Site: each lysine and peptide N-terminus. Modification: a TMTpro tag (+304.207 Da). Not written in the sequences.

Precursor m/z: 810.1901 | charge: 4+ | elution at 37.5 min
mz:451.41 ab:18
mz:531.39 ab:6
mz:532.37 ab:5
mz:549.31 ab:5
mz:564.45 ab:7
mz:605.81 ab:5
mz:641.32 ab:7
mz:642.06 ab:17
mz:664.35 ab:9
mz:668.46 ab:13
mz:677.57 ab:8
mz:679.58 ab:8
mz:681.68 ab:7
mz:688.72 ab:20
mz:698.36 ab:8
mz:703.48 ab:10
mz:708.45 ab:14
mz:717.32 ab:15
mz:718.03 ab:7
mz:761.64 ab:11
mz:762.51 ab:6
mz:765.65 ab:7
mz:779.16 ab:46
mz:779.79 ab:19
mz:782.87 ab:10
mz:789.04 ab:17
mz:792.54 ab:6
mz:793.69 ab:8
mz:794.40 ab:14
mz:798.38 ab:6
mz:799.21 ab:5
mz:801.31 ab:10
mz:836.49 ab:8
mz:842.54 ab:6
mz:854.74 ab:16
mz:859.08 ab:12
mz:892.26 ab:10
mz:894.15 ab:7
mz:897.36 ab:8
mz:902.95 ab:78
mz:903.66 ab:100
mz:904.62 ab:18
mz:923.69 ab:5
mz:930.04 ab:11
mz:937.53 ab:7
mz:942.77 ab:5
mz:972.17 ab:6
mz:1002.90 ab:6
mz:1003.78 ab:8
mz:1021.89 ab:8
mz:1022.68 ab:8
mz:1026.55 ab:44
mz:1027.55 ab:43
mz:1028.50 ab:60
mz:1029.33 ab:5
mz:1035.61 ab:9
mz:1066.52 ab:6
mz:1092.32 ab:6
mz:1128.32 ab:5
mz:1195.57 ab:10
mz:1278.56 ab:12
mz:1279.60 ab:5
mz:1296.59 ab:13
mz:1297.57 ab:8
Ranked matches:
1. EDDTATEETHPVSWKPEIIK: 0.99
Mass error: -2.3 ppm | Intensity explained: 51% | Source protein: Pleiotropic regulator 1 (PLRG1, O43660) | Residues: 491-510
Ions assigned: 903.66 -> y5+; 902.95 -> y10++; 779.16 -> b15+++; 904.62 -> y5+ isotope; 451.41 -> y1+; 854.74 -> y9++ or b17+++; 717.32 -> b10++; 708.45 -> b10-H2O++; 668.46 -> y6++; 1296.59 -> b9+; 859.08 -> b13++ or y17+++; 1278.56 -> b9-H2O+; 761.64 -> y7++; 1195.57 -> b8+; 892.26 -> b18+++; 664.35 -> b3+; 897.36 -> y18+++; 677.57 -> y3+; 836.49 -> b5+; 1297.57 -> b9+ isotope; 564.45 -> y2+; 937.53 -> b6+; 531.39 -> b2-H2O+; 1066.52 -> b7+; 1279.60 -> b9-H2O+ isotope; 549.31 -> b2+

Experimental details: The analysed material came from Homo sapiens. Sample details: strain: HEK293T; material: cultured cells; extract: AHA-labelled newly synthesized proteins, streptavidin enrichment. Digested with trypsin. The measurements used Orbitrap Fusion Lumos as the mass spectrometer and CID for fragmentation. Low-resolution MS/MS; allow 0.5 m/z on fragment masses.